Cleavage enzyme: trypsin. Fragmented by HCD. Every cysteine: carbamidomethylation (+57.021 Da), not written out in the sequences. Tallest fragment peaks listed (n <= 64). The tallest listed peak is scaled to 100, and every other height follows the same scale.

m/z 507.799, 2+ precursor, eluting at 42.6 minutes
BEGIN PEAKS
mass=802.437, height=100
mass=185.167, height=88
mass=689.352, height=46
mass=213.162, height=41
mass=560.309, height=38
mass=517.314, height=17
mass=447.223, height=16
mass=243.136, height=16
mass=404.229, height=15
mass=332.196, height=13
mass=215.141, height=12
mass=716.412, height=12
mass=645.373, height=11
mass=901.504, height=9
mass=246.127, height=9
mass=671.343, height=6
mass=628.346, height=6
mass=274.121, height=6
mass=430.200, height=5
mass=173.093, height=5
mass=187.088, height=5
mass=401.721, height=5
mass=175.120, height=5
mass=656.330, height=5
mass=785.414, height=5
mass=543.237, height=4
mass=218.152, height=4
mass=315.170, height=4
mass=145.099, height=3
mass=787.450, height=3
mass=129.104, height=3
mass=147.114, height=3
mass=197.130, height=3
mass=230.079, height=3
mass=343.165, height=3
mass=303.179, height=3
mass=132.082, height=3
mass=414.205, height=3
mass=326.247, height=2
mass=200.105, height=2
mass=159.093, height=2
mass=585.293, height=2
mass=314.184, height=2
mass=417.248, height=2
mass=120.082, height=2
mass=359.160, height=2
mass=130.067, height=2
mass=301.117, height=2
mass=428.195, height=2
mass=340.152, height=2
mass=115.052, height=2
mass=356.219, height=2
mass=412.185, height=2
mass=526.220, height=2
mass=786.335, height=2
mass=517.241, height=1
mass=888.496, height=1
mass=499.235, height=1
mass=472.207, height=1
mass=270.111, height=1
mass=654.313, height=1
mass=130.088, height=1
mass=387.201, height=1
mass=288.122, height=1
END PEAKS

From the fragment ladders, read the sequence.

Precursor neutral mass is 1013.583 Da (m/z 507.799, charge state 2+).

y series read C-terminus first; origin at water plus a proton (19.018):
y1 147.114: +128.096 = K
y2 218.152: +71.038 = A
y3 332.196: +114.044 = N
y4 447.223: +115.027 = D
y5 560.309: +113.086 = L/I
y6 689.352: +129.043 = maybe E
y7 802.437: +113.085 = L/I
y8 901.504: +99.067 = V
MH+ minus the last y ion: 113.09 = L/I

With a proton (1.007) as the starting point, the b ladder from the N-terminus reads:
b2 213.162: +212.155 = a gap (could be L/I + V, in either order)
b3 326.247: +113.085 = L/I

That gives LVL[129.043 Da]LDNAK; these steps do not settle the rest. L stands for leucine or isoleucine, which have the same mass.

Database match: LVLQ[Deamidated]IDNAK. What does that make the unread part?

The gap of 129.043 is Q[Deamidated], calculated 129.043.
Peptide mass: 1013.576 Da (calculated).

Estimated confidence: 0.99
Ions assigned: 129.104 -> y1-H2O, 130.088 -> y1-NH3, 147.114 -> y1, 185.167 -> a2, 213.162 -> b2, 215.141 -> int LQ[Deamidated]-CO, 218.152 -> y2, 230.079 -> int DN, 243.136 -> int LQ[Deamidated], 301.117 -> int DNA, 314.184 -> y3-H2O, 315.170 -> y3-NH3, 326.247 -> b3, 332.196 -> y3, 343.165 -> int IDN, 356.219 -> int LQ[Deamidated]I, 401.721 -> y7++, 414.205 -> int IDNA, 430.200 -> y4-NH3, 447.223 -> y4, 472.207 -> int Q[Deamidated]IDN, 560.309 -> y5, 671.343 -> y6-H2O, 689.352 -> y6, 785.414 -> y7-NH3, 802.437 -> y7, 901.504 -> y8